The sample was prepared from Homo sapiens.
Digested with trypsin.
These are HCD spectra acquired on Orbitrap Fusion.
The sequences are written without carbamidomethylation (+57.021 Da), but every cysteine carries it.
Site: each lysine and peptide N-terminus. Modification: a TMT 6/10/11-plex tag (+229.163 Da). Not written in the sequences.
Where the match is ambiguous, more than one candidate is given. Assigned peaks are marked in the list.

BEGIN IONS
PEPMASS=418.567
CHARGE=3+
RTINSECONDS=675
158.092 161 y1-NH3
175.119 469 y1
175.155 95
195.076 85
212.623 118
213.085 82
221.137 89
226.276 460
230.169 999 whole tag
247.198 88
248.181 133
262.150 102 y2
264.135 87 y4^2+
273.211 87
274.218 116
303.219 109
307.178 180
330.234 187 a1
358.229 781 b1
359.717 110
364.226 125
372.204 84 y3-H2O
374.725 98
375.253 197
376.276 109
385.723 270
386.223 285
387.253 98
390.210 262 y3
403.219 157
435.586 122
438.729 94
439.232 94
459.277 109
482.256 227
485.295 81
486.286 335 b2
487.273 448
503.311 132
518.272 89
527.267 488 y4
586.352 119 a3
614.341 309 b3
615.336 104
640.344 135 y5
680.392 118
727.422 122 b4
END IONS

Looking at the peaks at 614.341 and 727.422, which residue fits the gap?
The gap is 113.081, which matches leucine or isoleucine (L/I), residue mass 113.084.

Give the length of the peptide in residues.
Its length is 8 residues.

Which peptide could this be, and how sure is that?
QQQLHQSR [confident]

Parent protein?
Protein hinderin (KIAA1328, Q86T90), residues 399 to 406.

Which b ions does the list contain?
b1, b2, b3 and b4.

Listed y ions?
y1, y2, y3, y4 and y5.